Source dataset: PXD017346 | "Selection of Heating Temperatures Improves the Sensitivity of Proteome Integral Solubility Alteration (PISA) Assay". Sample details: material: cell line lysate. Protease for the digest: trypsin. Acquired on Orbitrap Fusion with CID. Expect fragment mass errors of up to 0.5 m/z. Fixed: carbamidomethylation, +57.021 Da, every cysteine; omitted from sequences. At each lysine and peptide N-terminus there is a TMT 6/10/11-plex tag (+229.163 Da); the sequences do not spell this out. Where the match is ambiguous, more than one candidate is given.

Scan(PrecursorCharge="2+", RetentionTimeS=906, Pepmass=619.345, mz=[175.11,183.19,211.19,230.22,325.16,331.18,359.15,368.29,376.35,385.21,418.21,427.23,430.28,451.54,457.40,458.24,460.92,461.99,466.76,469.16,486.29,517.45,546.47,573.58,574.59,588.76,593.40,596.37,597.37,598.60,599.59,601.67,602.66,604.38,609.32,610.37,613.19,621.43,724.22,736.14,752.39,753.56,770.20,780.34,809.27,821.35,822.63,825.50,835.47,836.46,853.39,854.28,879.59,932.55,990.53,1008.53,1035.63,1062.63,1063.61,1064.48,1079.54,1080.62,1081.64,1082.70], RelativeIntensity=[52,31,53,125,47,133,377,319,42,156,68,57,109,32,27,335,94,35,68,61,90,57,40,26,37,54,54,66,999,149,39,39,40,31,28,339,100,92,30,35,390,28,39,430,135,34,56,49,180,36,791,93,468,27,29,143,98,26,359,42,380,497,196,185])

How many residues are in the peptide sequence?
8 residues long.

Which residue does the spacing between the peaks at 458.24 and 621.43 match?
A difference of 163.19 is observed; it matches tyrosine (Y), residue mass 163.06.

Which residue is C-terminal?
That is arginine (R).

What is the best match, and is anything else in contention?
EVYMTPLR (0.99)

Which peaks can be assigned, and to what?
| m/z | ion |
|---|---|
| 175.11 | y(1) |
| 331.18 | a(1) |
| 359.15 | b(1) |
| 385.21 | y(3) |
| 430.28 | a(2) |
| 458.24 | b(2) |
| 469.16 | y(4)-NH3 |
| 486.29 | y(4) |
| 593.40 | a(3) |
| 610.37 | precursor-H2O²⁺ |
| 621.43 | b(3) |
| 752.39 | b(4) |
| 753.56 | b(4) iso1 |
| 780.34 | y(6) |
| 825.50 | a(5) |
| 835.47 | b(5)-H2O |
| 836.46 | b(5)-H2O iso1 |
| 853.39 | b(5) |
| 854.28 | b(5) iso1 |
| 879.59 | y(7) |
| 932.55 | b(6)-H2O |
| 1035.63 | a(7) |
| 1063.61 | b(7) |
| 1064.48 | b(7) iso1 |